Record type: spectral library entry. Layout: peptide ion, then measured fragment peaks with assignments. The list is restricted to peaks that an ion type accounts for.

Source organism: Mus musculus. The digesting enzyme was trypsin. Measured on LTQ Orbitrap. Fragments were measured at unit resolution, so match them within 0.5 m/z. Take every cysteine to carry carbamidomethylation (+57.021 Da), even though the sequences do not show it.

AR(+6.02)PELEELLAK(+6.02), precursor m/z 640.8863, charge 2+
> 217.31=0.148 "b2-NH3"
> 224.36=0.110 "y2"
> 234.32=0.293 "b2"
> 450.54=0.233 "y4"
> 472.90=0.597 "b8++"
> 573.41=0.196 "b5"
> 631.95=0.227 "parent-H2O++"
> 821.59=0.152 "y7"
> 831.47=0.949 "b7"
> 944.63=1.000 "b8"
> 1047.88=0.392 "y9"
> 1057.55=0.972 "b9"
> 1058.56=0.312 "b9 isotope"
ID confidence: 0.99

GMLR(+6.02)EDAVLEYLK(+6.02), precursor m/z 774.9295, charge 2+
> 266.35=0.054 "y2"
> 429.38=0.232 "y3"
> 558.49=0.092 "y4"
> 642.69=0.123 "b11++"
> 671.42=0.125 "y5"
> 672.57=0.053 "y5 isotope"
> 699.04=0.049 "b12++"
> 708.51=0.620 "b6"
> 709.51=0.186 "b6 isotope"
> 752.49=0.050 "y6-H2O"
> 765.86=0.282 "parent-H2O++"
> 766.86=0.369 "parent-NH3++"
> 841.65=0.294 "y7"
> 842.46=0.100 "y7 isotope"
> 860.47=0.060 "b8-H2O"
> 878.50=0.263 "b8"
> 879.57=0.157 "b8 isotope"
> 991.67=0.389 "b9"
> 992.65=0.183 "b9 isotope"
> 1120.81=1.000 "b10"
> 1121.77=0.463 "b10 isotope"
> 1283.76=0.458 "b11"
> 1368.91=0.076 "a12"
> 1396.96=0.463 "b12"
> 1397.99=0.365 "b12 isotope"
ID confidence: 0.99

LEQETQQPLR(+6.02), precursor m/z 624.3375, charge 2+
> 181.25=0.035 "y1"
> 243.18=0.048 "b2"
> 371.24=0.054 "b3"
> 391.32=1.000 "y3"
> 494.38=0.618 "y8-H2O++"
> 500.19=0.109 "b4"
> 503.35=0.559 "y8++"
> 519.44=0.488 "y4"
> 567.99=0.027 "y9++"
> 583.24=0.071 "b5-H2O"
> 601.29=0.105 "b5"
> 615.48=0.674 "parent-H2O++"
> 647.32=0.272 "y5"
> 711.28=0.115 "b6-H2O"
> 712.47=0.027 "b6-H2O isotope"
> 729.30=0.251 "b6"
> 748.41=0.333 "y6"
> 839.44=0.133 "b7-H2O"
> 857.39=0.547 "b7"
> 858.52=0.015 "b7 isotope"
> 859.59=0.027 "y7-H2O"
> 860.55=0.015 "y7-H2O isotope"
> 877.52=0.297 "y7"
> 987.59=0.023 "y8-H2O"
> 988.54=0.035 "y8-NH3"
> 1005.53=0.314 "y8"
> 1049.47=0.039 "b9-H2O"
> 1067.47=0.200 "b9"
ID confidence: 0.99

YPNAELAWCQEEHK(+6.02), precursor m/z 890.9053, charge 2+
> 575.31=0.139 "b5"
> 670.24=0.071 "b6-H2O"
> 688.20=0.190 "b6"
> 704.17=0.147 "y11++"
> 741.53=0.074 "b7-H2O"
> 742.42=0.122 "b7-NH3"
> 759.41=0.142 "b7"
> 761.02=0.346 "y12++"
> 800.58=0.246 "y13-H2O++"
> 809.54=0.300 "y13++"
> 814.79=0.185 "b13++"
> 818.33=0.300 "y6-H2O"
> 819.49=0.098 "y6-H2O isotope"
> 836.33=0.590 "y6"
> 837.29=0.071 "y6 isotope"
> 882.07=0.704 "parent-H2O++"
> 928.53=0.099 "b8-NH3"
> 945.59=0.095 "b8"
> 1004.33=0.262 "y7-H2O"
> 1022.42=1.000 "y7"
> 1023.55=0.071 "y7 isotope"
> 1075.43=0.218 "y8-H2O"
> 1093.52=0.679 "y8"
> 1188.53=0.100 "y9-H2O"
> 1206.44=0.676 "y9"
> 1207.53=0.149 "y9 isotope"
> 1335.58=0.202 "y10"
> 1362.45=0.147 "b11"
> 1406.53=0.155 "y11"
> 1491.52=0.196 "b12"
> 1520.80=0.101 "y12"
> 1628.73=0.071 "b13"
ID confidence: 0.99

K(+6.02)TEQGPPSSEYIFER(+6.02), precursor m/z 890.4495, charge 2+
> 457.26=0.131 "y3"
> 570.44=0.110 "y4"
> 616.09=0.279 "y10++"
> 630.27=0.359 "b6-NH3"
> 631.36=0.174 "b6-NH3 isotope"
> 699.52=0.132 "y12-H2O++"
> 733.36=0.338 "y5"
> 823.53=0.140 "y14++"
> 862.48=0.127 "y6"
> 881.59=0.937 "parent-H2O++"
> 949.54=0.107 "y7"
> 1036.63=0.122 "y8"
> 1133.55=0.249 "y9"
> 1134.61=0.076 "y9 isotope"
> 1230.62=1.000 "y10"
> 1231.78=0.333 "y10 isotope"
> 1287.64=0.968 "y11"
> 1288.68=0.271 "y11 isotope"
> 1415.68=0.214 "y12"
> 1544.76=0.130 "y13"
ID confidence: 0.99